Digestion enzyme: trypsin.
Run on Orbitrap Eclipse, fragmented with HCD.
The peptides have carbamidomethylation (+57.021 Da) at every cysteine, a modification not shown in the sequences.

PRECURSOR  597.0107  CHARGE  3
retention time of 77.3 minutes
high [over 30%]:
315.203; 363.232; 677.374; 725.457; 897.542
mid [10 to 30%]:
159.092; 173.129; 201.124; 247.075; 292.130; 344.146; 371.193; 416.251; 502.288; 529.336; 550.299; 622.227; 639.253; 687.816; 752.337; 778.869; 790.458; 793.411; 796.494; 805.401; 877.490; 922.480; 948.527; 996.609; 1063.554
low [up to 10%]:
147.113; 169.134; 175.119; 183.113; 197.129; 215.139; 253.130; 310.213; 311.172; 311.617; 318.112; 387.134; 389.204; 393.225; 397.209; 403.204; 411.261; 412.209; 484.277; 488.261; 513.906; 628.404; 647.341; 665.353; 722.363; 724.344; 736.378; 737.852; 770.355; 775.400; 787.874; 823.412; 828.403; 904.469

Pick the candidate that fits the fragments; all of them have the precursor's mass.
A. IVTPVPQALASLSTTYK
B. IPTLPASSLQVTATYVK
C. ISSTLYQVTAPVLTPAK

C
Matching b and y ions: 2 for A, 1 for B and 15 for C.

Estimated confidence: very high, 99%
Peak assignments: 147.113 = y1, 315.203 = y3, 416.251 = y4, 529.336 = y5, 628.404 = y6, 725.457 = y7, 363.232 = y7(2+), 796.494 = y8, 897.542 = y9, 996.609 = y10, 201.124 = b2, 389.204 = b4, 502.288 = b5, 665.353 = b6, 793.411 = b7, 183.113 = b2-H2O, 371.193 = b4-H2O, 484.277 = b5-H2O, 647.341 = b6-H2O, 775.400 = b7-H2O, 173.129 = a2, 169.134 = internal-PV-CO, 197.129 = internal-PV, 215.139 = internal-TL, 292.130 = internal-YQ, 310.213 = internal-PVL, 411.261 = internal-PVLT
Probable co-eluting peptide: MDASLGNLFAR (2+, m/z 597.80): 175.119 = y1, 247.075 = b2, 318.112 = b3, 393.225 = y3, 677.374 = y6, 790.458 = y7, 877.490 = y8, 948.527 = y9, 1063.554 = y10